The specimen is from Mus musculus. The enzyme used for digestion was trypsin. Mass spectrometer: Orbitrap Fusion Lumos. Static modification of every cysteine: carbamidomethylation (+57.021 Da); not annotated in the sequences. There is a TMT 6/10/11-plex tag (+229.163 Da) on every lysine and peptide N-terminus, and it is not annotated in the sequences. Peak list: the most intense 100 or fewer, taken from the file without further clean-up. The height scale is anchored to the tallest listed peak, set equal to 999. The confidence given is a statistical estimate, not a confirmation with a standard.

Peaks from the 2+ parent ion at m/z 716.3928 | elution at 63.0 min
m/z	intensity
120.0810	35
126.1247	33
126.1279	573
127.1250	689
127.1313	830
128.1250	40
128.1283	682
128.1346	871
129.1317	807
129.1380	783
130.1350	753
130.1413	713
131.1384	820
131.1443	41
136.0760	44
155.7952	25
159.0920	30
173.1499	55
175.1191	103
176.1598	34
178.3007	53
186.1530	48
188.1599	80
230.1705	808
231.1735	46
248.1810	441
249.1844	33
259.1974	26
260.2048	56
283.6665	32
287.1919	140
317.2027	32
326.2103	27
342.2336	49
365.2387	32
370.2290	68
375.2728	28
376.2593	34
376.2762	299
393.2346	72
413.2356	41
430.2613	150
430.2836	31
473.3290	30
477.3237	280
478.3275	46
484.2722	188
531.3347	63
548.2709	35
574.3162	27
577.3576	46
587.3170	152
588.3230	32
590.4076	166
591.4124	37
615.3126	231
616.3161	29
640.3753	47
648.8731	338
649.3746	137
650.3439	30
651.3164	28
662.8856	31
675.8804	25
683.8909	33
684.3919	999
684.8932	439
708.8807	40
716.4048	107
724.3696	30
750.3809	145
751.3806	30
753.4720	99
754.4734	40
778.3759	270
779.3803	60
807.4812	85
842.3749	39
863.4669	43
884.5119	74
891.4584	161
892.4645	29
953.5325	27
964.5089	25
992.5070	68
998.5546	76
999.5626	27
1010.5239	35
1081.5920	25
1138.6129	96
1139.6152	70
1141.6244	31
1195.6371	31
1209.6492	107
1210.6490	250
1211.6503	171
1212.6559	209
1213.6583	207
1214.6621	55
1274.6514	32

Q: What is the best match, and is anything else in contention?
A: {"GM(ox)NMYLTK": "very strong"}

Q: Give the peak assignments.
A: 126.12 -> reporter ion, 126.13 -> reporter ion, 127.13 -> reporter ion, 127.13 -> reporter ion, 128.13 -> reporter ion, 128.13 -> reporter ion, 128.13 -> reporter ion, 129.13 -> reporter ion, 129.14 -> reporter ion, 130.14 -> reporter ion, 130.14 -> reporter ion, 131.14 -> reporter ion, 131.14 -> reporter ion, 136.08 -> Y immonium, 230.17 -> intact tag, 231.17 -> intact tag isotope, 259.20 -> a(1), 287.19 -> b(1), 370.23 -> b(2)-CH4SO, 376.28 -> y(1), 477.32 -> y(2), 478.33 -> y(2) isotope, 484.27 -> b(3)-CH4SO, 548.27 -> b(3), 590.41 -> y(3), 591.41 -> y(3) isotope, 615.31 -> b(4)-CH4SO, 616.32 -> b(4)-CH4SO isotope, 684.39 -> precursor-CH4SO++, 684.89 -> precursor-CH4SO++ isotope, 753.47 -> y(4), 754.47 -> y(4) isotope, 778.38 -> b(5)-CH4SO, 779.38 -> b(5)-CH4SO isotope, 842.37 -> b(5), 884.51 -> y(5), 891.46 -> b(6)-CH4SO, 892.46 -> b(6)-CH4SO isotope, 992.51 -> b(7)-CH4SO, 998.55 -> y(6), 999.56 -> y(6) isotope, 1081.59 -> y(7)-CH4SO